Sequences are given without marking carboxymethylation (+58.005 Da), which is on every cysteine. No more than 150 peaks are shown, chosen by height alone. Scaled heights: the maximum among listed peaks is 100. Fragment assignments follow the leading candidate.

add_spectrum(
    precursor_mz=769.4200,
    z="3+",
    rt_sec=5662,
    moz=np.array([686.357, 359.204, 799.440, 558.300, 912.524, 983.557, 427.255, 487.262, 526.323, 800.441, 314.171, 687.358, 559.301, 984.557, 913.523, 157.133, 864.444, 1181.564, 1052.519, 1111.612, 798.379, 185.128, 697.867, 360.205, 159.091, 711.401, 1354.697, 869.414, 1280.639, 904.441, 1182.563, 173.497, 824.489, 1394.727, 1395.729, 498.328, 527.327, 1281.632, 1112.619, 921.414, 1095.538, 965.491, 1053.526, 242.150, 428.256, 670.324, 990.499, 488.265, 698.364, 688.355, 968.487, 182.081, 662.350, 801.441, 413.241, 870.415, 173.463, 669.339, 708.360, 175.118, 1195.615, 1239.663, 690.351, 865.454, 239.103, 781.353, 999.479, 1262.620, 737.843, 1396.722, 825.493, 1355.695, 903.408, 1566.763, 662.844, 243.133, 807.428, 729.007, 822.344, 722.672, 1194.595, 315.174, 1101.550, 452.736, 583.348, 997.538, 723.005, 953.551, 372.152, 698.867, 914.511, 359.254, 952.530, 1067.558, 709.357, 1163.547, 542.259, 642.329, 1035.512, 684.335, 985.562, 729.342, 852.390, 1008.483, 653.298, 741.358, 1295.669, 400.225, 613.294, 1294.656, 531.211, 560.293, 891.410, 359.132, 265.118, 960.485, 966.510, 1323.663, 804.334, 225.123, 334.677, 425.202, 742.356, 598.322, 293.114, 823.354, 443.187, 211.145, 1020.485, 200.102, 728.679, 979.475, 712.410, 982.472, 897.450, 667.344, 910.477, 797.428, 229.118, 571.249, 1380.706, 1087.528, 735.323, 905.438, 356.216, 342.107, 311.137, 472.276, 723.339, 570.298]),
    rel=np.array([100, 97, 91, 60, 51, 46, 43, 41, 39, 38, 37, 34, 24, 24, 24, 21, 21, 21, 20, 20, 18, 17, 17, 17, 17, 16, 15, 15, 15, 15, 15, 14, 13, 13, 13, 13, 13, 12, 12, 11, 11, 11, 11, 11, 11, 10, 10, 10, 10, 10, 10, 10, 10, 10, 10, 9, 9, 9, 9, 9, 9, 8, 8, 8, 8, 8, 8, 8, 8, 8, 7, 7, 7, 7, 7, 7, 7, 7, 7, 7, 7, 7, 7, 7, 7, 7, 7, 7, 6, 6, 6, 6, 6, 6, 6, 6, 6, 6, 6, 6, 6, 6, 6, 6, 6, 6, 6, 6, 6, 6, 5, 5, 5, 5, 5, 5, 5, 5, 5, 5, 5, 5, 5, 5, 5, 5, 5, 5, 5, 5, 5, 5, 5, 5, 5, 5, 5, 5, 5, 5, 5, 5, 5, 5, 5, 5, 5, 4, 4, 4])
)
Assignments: 157.133 is a2; 175.118 is y1; 185.128 is b2; 200.102 is int. QA; 225.123 is int. LE-H2O; 242.150 is int. QL; 243.133 is int. LE; 314.171 is b3; 315.174 is b3+i; 334.677 is y6-H2O^2; 356.216 is int. LEL; 359.204 is y3; 360.205 is y3+i; 372.152 is int. QDQ; 400.225 is y7^2; 427.255 is b4; 428.256 is b4+i; 443.187 is int. DQQA; 487.262 is y4; 488.265 is y4+i; 498.328 is a5; 526.323 is b5; 527.327 is b5+i; 558.300 is y5; 559.301 is y5+i; 583.348 is b6; 669.339 is y6-NH3; 686.357 is y6; 687.358 is y6+i; 688.355 is y6+2i; 711.401 is b7; 712.410 is b7+i; 799.440 is y7; 800.441 is y7+i; 801.441 is y7+2i; 824.489 is b8; 825.493 is b8+i; 912.524 is y8; 913.523 is y8+i; 952.530 is b9; 983.557 is y9; 984.557 is y9+i; 985.562 is y9+2i; 1067.558 is b10; 1111.612 is y10; 1112.619 is y10+i; 1195.615 is b11; 1239.663 is y11; 1354.697 is y12; 1355.695 is y12+i; 1394.727 is b13; 1395.729 is b13+i; 1396.722 is b13+2i
Candidate: ALELVGQLQDQQALLQAQPSR (confident)
Modified residues: none; Chemical formula: C99H168N30O33; Monoisotopic mass: 2305.2390 Da; Mass error: -0.4 ppm; Bond coverage: 18 of 20; Order not shown by the fragments: A1-L2, P19-S20

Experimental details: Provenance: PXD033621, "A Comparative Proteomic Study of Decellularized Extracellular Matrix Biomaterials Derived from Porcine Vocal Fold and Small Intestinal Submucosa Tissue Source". The sample originates from Sus scrofa. Experimental condition: material: vocal fold; treatment: decellularized. The proteins were cleaved with trypsin. Acquired on Orbitrap Fusion.